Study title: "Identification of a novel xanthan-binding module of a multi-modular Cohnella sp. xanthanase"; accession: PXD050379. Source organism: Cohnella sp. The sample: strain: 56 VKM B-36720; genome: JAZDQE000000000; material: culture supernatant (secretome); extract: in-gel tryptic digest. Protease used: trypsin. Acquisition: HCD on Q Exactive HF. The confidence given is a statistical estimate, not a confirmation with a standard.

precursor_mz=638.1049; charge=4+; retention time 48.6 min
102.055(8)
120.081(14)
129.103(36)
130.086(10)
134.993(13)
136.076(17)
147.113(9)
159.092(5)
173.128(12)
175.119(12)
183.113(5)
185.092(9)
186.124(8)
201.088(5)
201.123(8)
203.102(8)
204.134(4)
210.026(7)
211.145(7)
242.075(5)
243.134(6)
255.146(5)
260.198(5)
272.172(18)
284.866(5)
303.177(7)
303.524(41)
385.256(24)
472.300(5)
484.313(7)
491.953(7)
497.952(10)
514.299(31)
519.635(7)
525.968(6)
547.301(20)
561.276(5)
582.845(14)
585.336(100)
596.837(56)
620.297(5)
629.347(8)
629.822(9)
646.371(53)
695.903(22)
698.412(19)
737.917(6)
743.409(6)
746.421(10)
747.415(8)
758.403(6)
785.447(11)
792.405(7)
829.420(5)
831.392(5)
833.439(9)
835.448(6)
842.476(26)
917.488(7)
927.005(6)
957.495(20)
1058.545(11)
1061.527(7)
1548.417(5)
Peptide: KVIQEHSTLGVVVTTDGSIAEIPR (confidence 99%)
Molecular formula: C111H189N31O37
Precursor error: +1.7 ppm
Intensity explained: 62%
Backbone bonds with an ion: 14 of 23
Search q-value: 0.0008
Source protein: Stage IV sporulation protein A (DFP98_13319, A0A3D9IA66)
Protein positions: 139-162
Neutral mass: 2548.390 Da
Order taken from the database: K1-G10
Fragment ions:
y1: 175.119
y2: 272.172
y3: 385.256
y4: 514.299
y5: 585.336
y6: 698.412
y7: 785.447
y8: 842.476
y9: 957.495
y10: 1058.545
b10^2: 547.301
b11^2: 596.837
b12^2: 646.371
b13^2: 695.903
b14^2: 746.421
b14^3: 497.952
y2-17: 255.146
b2-17: 211.145
b14-17^2: 737.917
b18-18^2: 917.488
int(VT-28): 173.128
int(VT-18): 183.113
int(TT-18): 185.092
int(AE): 201.088
int(VT): 201.123
int(TT): 203.102
int(EI): 243.134
immonium E: 102.055